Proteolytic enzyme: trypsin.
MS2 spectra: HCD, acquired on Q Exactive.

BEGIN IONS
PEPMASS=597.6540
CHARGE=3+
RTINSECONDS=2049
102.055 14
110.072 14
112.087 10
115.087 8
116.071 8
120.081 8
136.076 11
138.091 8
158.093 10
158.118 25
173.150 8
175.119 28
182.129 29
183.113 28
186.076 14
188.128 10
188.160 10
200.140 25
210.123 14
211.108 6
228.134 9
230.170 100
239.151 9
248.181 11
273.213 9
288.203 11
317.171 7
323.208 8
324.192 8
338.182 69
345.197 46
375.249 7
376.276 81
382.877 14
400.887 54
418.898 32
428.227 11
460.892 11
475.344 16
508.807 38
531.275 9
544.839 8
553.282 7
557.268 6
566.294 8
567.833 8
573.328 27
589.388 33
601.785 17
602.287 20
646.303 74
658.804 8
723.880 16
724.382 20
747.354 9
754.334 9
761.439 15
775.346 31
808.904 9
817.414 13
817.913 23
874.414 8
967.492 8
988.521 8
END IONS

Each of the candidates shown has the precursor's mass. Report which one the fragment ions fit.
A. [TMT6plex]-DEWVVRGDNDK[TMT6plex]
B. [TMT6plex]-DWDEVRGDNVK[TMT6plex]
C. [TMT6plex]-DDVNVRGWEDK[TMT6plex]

Chosen: B ([TMT6plex]-DWDEVRGDNVK[TMT6plex]). For the b and y ions, the match counts are 3 for A, 14 for B and 3 for C.

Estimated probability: 99%
Labelled peaks: y1 376.276, y2 475.344, y3 589.388, y5 761.439, y7(2+) 508.807, y8(2+) 573.328, y10(2+) 723.880, b1 345.197, b2 531.275, b3 646.303, b4 775.346, b5 874.414, b8(2+) 601.785, b9(2+) 658.804, a4 747.354, int(VRGD) 428.227, Imm-E 102.055, Imm-R-NH3 112.087, cleaved tag 230.170, b8(2+)+i 602.287, y10(2+)+i 724.382